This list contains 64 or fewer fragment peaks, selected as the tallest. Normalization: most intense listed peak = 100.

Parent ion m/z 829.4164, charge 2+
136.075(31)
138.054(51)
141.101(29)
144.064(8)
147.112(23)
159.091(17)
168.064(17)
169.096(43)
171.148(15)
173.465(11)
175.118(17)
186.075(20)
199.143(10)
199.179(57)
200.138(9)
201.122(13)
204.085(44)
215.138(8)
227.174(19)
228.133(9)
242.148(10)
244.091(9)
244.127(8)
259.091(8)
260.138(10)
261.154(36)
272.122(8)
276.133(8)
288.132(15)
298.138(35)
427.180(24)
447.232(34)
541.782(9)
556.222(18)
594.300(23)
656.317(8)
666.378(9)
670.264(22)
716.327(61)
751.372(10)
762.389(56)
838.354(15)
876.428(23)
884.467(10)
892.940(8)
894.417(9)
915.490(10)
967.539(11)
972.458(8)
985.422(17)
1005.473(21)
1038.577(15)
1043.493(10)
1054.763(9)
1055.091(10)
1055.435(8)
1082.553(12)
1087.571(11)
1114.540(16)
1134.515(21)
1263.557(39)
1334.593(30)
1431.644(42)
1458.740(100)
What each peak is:
| m/z | ion |
|---|---|
| 147.112 | y1 |
| 159.091 | immonium W |
| 199.179 | a2 |
| 227.174 | b2 |
| 244.127 | y2-17 |
| 261.154 | y2 |
| 298.138 | internal-PAE |
| 427.180 | internal-PAEE |
| 447.232 | y3 |
| 556.222 | internal-PAEEE |
| 594.300 | y4 |
| 670.264 | internal-PAEEEN |
| 716.327 | y12^2 |
| 762.389 | y6 |
| 876.428 | y7 |
| 1005.473 | y8 |
| 1134.515 | y9 |
| 1263.557 | y10 |
| 1334.593 | y11 |
| 1431.644 | y12 |
Peptide matches:
1. IIPAEEENPAFWNK | confident
Modified residues: none; Molecular formula: C77H112N18O23; Monoisotopic mass: 1656.8148 Da; Neutral mass: 1656.818 Da; Specificity: one end was not made by the enzyme

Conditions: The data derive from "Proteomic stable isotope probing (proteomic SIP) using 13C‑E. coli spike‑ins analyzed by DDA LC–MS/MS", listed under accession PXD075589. Experimental condition: organism: mouse gut microbiome with Escherichia coli spike-in; material: feces peptides spiked with E. coli peptides; treatment: 13C-labeled E. coli peptide spike-in; dose: 50 atom% 13C. Digest: trypsin. For these measurements the instrument was Orbitrap Fusion and fragmentation was done by HCD.